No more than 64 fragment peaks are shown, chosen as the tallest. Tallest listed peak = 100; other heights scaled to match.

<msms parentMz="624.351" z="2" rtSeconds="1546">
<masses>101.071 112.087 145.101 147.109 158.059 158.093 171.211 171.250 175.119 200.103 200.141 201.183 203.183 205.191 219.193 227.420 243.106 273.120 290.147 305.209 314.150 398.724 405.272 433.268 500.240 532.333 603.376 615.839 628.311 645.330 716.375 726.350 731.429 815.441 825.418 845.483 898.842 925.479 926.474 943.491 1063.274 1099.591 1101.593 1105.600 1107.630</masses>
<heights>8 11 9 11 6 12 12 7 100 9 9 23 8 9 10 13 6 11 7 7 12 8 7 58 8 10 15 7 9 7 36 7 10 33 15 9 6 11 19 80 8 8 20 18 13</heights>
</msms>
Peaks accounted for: y1 +R = 175.119 | y2 +D = 290.147 | y5 +QNL = 645.330 | y6 +A = 716.375 | y7 +V = 815.441 | b1 +(itraq8)-Q = 433.268 | b2 +V = 532.333 | b3 +A = 603.376 | b4 +Q = 731.429 | b5 +N = 845.483 | y1-NH3 = 158.093 | y2-NH3 = 273.120 | y4-NH3 = 500.240 | y5-NH3 = 628.311 | a1 = 405.272 | precursor-NH3++ = 615.839 | internal AQ = 200.103 | internal QN = 243.106 | imm. Q = 101.071 | imm. R-NH3 = 112.087
Possible peptides:
1. (itraq8)-QVAQNLDR, high, 99%
Calculated mass: 1246.6937 Da; Share of listed intensity explained: 52%; Cleavages seen: 7 of 7; Protein match: Multifunctional fusion protein (ALDH4A1, A0A8C2ND28); Species: Capra hircus; Neutral mass: 1246.687 Da; Residues whose order the peaks leave open: none

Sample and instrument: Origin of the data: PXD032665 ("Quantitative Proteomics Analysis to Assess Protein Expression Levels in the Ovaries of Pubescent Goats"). The sample was prepared from Capra hircus. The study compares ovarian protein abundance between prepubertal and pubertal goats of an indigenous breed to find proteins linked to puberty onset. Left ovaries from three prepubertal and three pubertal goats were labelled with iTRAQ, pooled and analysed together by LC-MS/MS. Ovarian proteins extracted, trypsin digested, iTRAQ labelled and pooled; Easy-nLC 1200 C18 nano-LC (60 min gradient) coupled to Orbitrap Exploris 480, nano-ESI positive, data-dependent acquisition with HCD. Sample details: strain: Anhui white goat; material: ovary; itraq mix: prepubertal and pubertal ovaries. For digestion, trypsin was used.